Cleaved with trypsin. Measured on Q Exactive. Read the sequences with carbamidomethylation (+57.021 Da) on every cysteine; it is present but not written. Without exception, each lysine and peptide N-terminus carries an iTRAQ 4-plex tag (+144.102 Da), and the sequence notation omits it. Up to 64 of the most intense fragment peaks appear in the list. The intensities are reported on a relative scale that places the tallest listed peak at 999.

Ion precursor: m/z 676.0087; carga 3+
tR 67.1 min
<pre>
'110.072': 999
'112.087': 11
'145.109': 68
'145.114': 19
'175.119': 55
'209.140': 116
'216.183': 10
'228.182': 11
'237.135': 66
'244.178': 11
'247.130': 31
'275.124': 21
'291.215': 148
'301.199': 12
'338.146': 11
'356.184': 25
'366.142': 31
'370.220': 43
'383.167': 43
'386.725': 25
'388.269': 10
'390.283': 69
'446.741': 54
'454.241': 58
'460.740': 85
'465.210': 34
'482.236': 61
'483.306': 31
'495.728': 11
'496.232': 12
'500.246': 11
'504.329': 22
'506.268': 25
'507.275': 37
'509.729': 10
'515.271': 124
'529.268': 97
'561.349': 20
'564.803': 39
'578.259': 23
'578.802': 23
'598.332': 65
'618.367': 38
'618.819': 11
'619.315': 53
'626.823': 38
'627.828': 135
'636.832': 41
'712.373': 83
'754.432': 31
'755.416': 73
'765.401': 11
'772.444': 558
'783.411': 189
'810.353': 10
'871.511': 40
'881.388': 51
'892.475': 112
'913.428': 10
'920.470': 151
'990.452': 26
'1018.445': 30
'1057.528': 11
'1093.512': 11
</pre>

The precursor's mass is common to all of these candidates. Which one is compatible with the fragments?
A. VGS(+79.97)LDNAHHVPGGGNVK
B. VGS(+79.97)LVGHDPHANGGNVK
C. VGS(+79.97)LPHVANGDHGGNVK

The peptide is VGS(+79.97)LDNAHHVPGGGNVK (A).

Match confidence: 99%
Annotated peaks: 291.215 [y1], 390.283 [y2], 504.329 [y3], 561.349 [y4], 618.367 [y5], 772.444 [y7], 386.725 [y7++], 871.511 [y8], 244.178 [b1], 301.199 [b2], 810.353 [b6], 881.388 [b7], 1018.445 [b8], 509.729 [b8++], 578.259 [b9++], 755.416 [y7-NH3], 564.803 [y10-NH3++], 370.220 [b3-H3PO4], 483.306 [b4-H3PO4], 598.332 [b5-H3PO4], 712.373 [b6-H3PO4], 783.411 [b7-H3PO4], 920.470 [b8-H3PO4], 460.740 [b8-H3PO4++], 1057.528 [b9-H3PO4], 529.268 [b9-H3PO4++], 578.802 [b10-H3PO4++], 216.183 [a1], 990.452 [a8], 209.140 [int HV-CO], 237.135 [int HV], 247.130 [int HH-CO], 275.124 [int HH], 383.167 [int PGGGN], 482.236 [int PGGGNV], 110.072 [immonium H], 145.109 [whole tag]